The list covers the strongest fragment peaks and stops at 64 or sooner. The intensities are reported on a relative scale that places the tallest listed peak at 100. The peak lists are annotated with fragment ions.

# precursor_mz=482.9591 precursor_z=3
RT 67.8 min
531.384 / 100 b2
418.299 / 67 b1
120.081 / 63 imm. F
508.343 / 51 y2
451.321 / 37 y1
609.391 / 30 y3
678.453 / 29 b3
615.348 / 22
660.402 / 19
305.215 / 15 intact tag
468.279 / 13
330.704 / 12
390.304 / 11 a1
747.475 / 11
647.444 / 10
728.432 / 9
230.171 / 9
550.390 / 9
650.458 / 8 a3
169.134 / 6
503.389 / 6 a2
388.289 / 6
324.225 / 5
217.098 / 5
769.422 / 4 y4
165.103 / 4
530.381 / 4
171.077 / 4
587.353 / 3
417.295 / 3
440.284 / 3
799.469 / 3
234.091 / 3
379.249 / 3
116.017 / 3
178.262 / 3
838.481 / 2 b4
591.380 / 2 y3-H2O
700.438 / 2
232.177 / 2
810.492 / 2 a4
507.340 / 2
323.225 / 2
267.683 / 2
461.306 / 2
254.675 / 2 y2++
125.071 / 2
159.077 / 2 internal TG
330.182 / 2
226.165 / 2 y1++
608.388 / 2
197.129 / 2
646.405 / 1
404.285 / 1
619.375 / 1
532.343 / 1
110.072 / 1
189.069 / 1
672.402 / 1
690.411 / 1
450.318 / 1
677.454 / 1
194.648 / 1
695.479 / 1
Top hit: [TMTpro]-LLFC[Carbamidomethyl]TGK[TMTpro] (confidence 50%) / [TMTpro]-LIFC[Carbamidomethyl]TGK[TMTpro] (confidence 50%)
The I/L forms fit the peaks equally well.
Precursor neutral mass: 1445.855 Da

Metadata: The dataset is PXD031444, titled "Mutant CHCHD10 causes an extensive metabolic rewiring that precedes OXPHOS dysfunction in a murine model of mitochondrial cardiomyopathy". Species of origin: Mus musculus. The sample: material: heart. enzyme=trypsin. How were the spectra acquired? On Orbitrap Fusion Lumos, using HCD.